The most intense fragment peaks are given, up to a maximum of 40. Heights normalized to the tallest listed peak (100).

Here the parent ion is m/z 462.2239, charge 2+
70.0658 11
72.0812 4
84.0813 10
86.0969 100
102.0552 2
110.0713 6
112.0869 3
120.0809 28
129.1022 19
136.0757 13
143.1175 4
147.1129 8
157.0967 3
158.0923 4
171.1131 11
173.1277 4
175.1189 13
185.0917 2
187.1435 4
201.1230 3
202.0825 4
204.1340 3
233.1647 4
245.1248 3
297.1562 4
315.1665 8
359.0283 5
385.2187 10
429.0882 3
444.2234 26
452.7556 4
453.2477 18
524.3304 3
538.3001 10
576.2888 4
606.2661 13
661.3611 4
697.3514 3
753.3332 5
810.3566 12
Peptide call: IGFGNC[+57.0215]AGK
Conf.: 0.99
Other possibilities: none close
Elemental formula: C39H62N12O12S
Calculated mass: 922.4331 Da
Precursor error: +0.2 ppm
Intensity explained: 54%
Bonds covered: 5 of 8
Protein: Fumarylacetoacetase (100117860, A0A7M6UW53)
Residues: 402-410
Species: Nasonia vitripennis
Observed mass: 922.433 Da
Order taken from the database: G4-A7
Annotated peaks:
  147.1129 y1
  204.1340 y2
  606.2661 y6
  753.3332 y7
  810.3566 y8
  171.1131 b2
  129.1022 y1-H2O
  143.1175 a2
  84.0813 immonium K-NH3
  86.0969 immonium L/I
  120.0809 immonium F

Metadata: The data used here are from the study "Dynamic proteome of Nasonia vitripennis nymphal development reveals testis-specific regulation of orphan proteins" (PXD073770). Species of origin: Nasonia vitripennis. The digest was prepared with trypsin. Instrument: Q Exactive HF.